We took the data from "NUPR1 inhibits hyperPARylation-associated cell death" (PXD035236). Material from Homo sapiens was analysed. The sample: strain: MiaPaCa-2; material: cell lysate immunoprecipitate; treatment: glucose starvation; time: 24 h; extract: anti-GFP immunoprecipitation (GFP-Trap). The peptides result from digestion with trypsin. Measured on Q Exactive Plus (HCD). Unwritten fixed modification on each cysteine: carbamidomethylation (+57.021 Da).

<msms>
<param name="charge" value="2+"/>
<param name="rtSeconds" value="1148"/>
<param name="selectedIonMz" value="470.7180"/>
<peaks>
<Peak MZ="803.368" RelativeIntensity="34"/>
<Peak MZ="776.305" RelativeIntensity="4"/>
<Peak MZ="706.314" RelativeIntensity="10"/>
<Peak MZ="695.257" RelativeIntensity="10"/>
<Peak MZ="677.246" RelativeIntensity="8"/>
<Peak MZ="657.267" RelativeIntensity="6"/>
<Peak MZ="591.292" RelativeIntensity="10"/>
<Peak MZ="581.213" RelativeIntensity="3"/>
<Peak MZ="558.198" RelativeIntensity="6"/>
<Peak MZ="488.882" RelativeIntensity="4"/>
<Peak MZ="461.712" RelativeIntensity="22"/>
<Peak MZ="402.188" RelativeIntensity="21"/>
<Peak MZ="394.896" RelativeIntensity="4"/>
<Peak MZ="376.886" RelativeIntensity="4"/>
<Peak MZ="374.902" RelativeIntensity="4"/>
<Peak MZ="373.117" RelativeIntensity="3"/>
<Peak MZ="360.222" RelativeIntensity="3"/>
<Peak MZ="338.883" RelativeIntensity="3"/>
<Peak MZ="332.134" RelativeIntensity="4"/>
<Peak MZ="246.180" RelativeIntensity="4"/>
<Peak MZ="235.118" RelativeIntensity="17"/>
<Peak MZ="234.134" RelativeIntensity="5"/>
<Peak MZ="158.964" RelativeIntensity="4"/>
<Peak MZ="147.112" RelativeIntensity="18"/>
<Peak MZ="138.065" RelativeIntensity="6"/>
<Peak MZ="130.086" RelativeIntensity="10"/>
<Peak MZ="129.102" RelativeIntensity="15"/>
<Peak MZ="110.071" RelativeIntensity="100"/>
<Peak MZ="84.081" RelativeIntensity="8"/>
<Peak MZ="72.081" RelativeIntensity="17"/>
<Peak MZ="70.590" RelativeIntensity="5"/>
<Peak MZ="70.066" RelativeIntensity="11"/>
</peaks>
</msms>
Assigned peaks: 147.112 is y1 | 246.180 is y2 | 360.222 is y3 | 591.292 is y5 | 706.314 is y6 | 803.368 is y7 | 402.188 is y7^2 | 235.118 is b2 | 581.213 is b5 | 695.257 is b6 | 129.102 is y1-18 | 130.086 is y1-17 | 332.134 is b3-18 | 677.246 is b6-18 | 776.305 is b7-18 | 461.712 is prec-18^2 | 373.117 is int PDC | 558.198 is int PDCAN | 657.267 is int PDCANV | 70.066 is Imm-P | 72.081 is Imm-V | 84.081 is Imm-K-17 | 110.071 is Imm-H
Proposed sequence: HPDCANVK - 99%
Formula: C38H61N13O13S
Precursor error: -1.9 ppm
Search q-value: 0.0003
Organism: Homo sapiens
Observed mass: 939.421 Da
Order not fixed by the main ion series: C4-A5